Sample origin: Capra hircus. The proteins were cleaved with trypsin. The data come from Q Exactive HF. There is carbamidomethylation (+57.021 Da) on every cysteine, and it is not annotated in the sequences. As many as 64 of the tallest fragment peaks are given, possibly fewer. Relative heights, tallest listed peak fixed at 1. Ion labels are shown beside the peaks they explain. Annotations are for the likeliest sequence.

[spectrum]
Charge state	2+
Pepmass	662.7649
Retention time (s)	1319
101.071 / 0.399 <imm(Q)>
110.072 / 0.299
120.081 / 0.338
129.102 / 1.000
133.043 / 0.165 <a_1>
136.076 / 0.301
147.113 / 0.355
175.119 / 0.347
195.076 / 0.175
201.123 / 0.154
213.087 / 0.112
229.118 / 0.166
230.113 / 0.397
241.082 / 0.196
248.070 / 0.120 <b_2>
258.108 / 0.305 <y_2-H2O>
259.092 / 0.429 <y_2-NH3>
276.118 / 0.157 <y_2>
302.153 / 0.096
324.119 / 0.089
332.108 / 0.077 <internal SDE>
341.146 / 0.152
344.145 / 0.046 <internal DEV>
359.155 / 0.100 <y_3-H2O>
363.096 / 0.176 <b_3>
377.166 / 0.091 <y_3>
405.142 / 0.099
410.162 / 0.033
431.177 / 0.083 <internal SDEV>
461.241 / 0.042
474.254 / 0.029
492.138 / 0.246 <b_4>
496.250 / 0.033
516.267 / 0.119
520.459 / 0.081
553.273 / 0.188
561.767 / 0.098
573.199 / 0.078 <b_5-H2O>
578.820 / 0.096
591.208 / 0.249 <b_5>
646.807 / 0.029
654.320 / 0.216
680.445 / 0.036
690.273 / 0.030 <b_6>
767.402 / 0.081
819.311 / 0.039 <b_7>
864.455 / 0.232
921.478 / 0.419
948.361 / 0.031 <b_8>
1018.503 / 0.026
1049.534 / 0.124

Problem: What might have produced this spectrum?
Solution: CSDEVVEETQE - high, 99%

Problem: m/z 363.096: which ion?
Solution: For m/z 363.096, the assignment is b_3: the first 3 residues (CSD), charge 1+.

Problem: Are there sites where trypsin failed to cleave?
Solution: No site was missed.

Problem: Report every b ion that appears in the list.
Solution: b2, b3, b4, b5, b6, b7 and b8.